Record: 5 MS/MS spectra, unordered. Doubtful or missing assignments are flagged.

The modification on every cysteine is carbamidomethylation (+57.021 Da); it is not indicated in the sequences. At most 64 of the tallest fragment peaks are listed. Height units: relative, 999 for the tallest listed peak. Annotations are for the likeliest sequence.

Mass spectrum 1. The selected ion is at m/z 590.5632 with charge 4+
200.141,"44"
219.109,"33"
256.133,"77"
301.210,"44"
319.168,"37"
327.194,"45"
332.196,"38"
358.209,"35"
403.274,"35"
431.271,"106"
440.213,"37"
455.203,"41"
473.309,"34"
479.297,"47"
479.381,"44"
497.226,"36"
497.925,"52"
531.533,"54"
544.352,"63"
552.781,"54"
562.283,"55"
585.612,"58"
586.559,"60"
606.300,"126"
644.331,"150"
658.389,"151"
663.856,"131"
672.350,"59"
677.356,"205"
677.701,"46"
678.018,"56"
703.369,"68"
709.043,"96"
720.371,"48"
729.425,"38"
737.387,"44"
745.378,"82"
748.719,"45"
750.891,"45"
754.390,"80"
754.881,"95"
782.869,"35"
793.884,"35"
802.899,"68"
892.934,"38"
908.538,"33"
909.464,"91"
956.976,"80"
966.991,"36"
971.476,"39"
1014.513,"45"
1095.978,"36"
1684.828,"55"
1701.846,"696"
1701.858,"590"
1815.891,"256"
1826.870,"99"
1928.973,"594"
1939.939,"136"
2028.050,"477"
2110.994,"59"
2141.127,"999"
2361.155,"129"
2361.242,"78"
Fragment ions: 219.109 [b_2] | 332.196 [b_3] | 403.274 [a_4] | 431.271 [b_4] | 440.213 [internal-LNPD] | 473.309 [internal-FIVL] | 544.352 [b_5] | 658.389 [b_6] | 663.856 [y_10²⁺] | 745.378 [y_11²⁺] | 793.884 [b_13²⁺] | 802.899 [y_12²⁺] | 1014.513 [y_16²⁺] | 1684.828 [y_13-NH3] | 1701.846 [y_13] | 1815.891 [y_14] | 1826.870 [b_15-NH3] | 1928.973 [y_15] | 2028.050 [y_16] | 2141.127 [y_17]
Match: AFIVLNPDYK(hib)SHDQEQLKK (confidence 0.55) / AFIVLNPDYKSHDQEQLK(hib)K (confidence 0.25) / AFIVLNPDYKSHDQEQLKK(hib) (confidence 0.05)
Same sequence; the site is what is uncertain.

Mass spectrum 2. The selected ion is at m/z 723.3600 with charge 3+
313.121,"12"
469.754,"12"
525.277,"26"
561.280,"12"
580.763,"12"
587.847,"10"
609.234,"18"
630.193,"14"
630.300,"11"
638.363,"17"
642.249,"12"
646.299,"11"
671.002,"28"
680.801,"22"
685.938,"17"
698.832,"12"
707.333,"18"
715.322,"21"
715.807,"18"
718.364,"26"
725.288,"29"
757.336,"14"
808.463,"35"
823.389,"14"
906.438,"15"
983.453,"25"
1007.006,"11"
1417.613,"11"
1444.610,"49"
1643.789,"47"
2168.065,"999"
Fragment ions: 525.277 [y_5] | 580.763 [b_10²⁺] | 638.363 [y_6] | 646.299 [b_6] | 680.801 [b_12²⁺] | 757.336 [b_14-NH3²⁺] | 808.463 [y_8] | 1417.613 [b_13] | 1643.789 [b_15] | 2168.065 [precursor]
Match: TGK(lac)ESAKPCEAEGILPSHGK (confidence 0.30)

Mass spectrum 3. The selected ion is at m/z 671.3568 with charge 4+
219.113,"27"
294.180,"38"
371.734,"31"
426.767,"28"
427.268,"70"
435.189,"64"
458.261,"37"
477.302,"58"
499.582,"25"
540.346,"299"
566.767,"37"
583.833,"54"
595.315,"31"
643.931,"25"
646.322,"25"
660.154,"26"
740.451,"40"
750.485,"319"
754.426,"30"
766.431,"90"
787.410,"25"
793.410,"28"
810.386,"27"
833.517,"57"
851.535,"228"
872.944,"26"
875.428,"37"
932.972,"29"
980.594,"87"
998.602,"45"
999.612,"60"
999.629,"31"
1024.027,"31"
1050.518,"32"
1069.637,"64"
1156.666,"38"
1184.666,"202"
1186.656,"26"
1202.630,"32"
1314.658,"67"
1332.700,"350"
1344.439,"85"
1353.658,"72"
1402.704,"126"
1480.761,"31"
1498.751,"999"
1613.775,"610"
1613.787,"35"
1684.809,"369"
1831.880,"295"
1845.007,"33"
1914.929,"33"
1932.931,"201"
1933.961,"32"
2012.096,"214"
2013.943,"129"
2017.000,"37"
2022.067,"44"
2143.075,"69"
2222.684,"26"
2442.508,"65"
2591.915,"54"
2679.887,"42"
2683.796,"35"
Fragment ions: 219.113 [internal-FA] | 427.268 [b_4] | 435.189 [internal-TFAD] | 458.261 [y_4] | 540.346 [b_5] | 583.833 [b_11-H2O²⁺] | 595.315 [y_5] | 750.485 [b_7] | 833.517 [b_8-H2O] | 851.535 [b_8] | 980.594 [b_9-H2O] | 998.602 [b_9] | 1069.637 [b_10] | 1156.666 [a_11] | 1184.666 [b_11] | 1202.630 [b_21-NH3²⁺] | 1314.658 [y_10] | 1498.751 [y_12] | 1613.775 [y_13] | 1684.809 [y_14] | 1831.880 [y_15] | 1914.929 [y_16-H2O] | 1932.931 [y_16] | 2143.075 [y_18]
Match: KQGLLPLTFADPSDYNK(hib)IHPVDK (confidence 0.40)

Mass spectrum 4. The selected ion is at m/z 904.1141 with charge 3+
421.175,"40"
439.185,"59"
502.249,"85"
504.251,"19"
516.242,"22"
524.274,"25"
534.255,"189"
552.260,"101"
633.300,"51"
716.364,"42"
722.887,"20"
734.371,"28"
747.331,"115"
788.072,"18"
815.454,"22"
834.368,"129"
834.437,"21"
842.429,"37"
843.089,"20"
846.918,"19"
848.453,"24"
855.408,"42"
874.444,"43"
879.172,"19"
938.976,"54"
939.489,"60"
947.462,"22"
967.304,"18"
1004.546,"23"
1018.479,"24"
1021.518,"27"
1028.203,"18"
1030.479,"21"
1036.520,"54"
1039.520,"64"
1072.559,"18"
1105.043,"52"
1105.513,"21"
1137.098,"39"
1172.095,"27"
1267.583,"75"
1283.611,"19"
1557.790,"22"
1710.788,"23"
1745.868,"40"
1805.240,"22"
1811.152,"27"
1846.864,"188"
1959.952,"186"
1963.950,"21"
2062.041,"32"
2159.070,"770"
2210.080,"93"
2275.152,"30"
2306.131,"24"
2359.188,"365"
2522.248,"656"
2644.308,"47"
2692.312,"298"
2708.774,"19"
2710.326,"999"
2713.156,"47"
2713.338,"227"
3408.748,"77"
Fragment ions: 421.175 [b_4-H2O] | 439.185 [b_4] | 502.249 [y_4] | 534.255 [b_5-H2O] | 552.260 [b_5] | 633.300 [y_5] | 734.371 [b_7-H2O] | 747.331 [y_6] | 834.368 [y_7] | 846.918 [b_14²⁺] | 938.976 [b_16²⁺] | 947.462 [y_8] | 1018.479 [y_9] | 1036.520 [y_17²⁺] | 1039.520 [b_18²⁺] | 1105.043 [b_19²⁺] | 1105.513 [y_10] | 1745.868 [b_15-H2O] | 2159.070 [y_18] | 2306.131 [b_20] | 2359.188 [y_20] | 2522.248 [y_21] | 2710.326 [precursor]
Match: STYSISIIHPK(hib)EYSALSNMPEEK (confidence 0.75)

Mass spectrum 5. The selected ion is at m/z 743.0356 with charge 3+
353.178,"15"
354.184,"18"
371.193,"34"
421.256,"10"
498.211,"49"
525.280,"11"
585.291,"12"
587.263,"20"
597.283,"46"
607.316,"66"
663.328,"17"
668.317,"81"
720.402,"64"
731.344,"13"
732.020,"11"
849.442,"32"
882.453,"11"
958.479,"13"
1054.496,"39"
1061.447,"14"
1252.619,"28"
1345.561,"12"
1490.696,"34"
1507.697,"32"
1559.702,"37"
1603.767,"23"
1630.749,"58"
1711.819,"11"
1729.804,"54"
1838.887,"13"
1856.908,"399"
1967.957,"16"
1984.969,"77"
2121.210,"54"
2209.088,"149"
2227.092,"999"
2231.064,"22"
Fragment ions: 353.178 [b_3-H2O] | 371.193 [b_3] | 421.256 [y_3] | 525.280 [y_8²⁺] | 607.316 [y_5] | 720.402 [y_6] | 731.344 [b_7-H2O] | 849.442 [y_7] | 958.479 [b_9-H2O] | 1507.697 [b_13] | 1603.767 [b_14-NH3] | 1838.887 [y_16-H2O] | 1856.908 [y_16] | 1967.957 [y_17-NH3] | 1984.969 [y_17] | 2227.092 [precursor]
Match: ELQPGSHVQSDK(lac)EIDAFVR (confidence 0.40)

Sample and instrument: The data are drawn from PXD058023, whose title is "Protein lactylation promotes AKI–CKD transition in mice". The biological source of the sample is Mus musculus. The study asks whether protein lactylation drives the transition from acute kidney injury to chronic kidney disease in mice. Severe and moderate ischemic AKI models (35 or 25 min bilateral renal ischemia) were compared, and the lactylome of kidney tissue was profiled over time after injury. Proteolytic enzyme: trypsin. Recorded on timsTOF Pro. Charge deconvolution was applied to those fragments whose charge was readable.